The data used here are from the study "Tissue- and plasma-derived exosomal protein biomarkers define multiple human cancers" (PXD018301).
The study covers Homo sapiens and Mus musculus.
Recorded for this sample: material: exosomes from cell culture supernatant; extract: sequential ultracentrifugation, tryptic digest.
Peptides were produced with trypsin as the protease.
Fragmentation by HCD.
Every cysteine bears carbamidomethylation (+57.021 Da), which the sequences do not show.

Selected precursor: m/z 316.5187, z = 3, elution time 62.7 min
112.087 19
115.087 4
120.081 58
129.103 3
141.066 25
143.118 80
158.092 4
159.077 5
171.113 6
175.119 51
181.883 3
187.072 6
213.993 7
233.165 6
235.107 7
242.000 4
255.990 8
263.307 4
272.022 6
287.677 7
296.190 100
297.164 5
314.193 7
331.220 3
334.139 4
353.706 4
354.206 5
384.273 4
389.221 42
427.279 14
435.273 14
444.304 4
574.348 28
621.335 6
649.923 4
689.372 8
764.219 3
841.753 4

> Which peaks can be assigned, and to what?
112.087 imm R-NH3, 120.081 imm F, 143.118 a2+, 158.092 y1-NH3+, 159.077 AD-CO internal, 171.113 b2+, 175.119 y1+, 187.072 AD internal, 287.677 y4-NH3++, 296.190 y4++, 314.193 y2-NH3+, 331.220 y2+, 334.139 ADF internal, 353.706 y5++, 389.221 y6++, 427.279 y3-NH3+, 444.304 y3+, 574.348 y4-NH3+, 689.372 y5-NH3+

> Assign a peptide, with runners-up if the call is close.
AVADFLRR 99%